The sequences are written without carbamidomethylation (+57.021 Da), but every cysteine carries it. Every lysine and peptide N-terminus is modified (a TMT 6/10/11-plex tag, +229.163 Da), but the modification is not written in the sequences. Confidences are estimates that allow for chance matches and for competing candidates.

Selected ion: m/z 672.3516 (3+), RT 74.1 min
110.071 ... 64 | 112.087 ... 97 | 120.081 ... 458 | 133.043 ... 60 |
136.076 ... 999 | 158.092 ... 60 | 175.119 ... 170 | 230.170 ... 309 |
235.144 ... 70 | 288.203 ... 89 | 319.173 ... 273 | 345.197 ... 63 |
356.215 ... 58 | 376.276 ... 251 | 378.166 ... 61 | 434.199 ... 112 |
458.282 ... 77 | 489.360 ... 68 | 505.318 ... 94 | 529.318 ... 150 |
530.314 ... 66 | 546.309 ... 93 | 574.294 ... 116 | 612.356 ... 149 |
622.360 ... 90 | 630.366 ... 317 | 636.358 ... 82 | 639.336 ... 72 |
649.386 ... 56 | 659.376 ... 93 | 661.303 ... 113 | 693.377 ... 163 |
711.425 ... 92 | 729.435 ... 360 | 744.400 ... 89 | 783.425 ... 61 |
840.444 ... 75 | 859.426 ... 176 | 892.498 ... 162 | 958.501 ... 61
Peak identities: 376.28 y1; 505.32 y2; 636.36 y3; 783.43 y4; 659.38 b4; 120.08 imm F; 230.17 intact tag
Proposed peptides:
1) ATWASTSNPSFMEK [90%]
Molecular formula: C84[13C]8H141N19[15N]2O27S
Monoisotopic mass: 2014.0236 Da
Mass error: +4.7 ppm
Bonds covered: 5 of 13
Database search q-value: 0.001
From protein: Complement C3 (LOC484960, A0A8C0P4C6)
Protein positions: 113-126
Organism: Canis lupus
Neutral mass: 2014.033 Da

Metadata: The specimen is from Canis lupus. Sample details: material: serum. The protein sample was treated with trypsin for digestion. For these measurements the instrument was Q Exactive.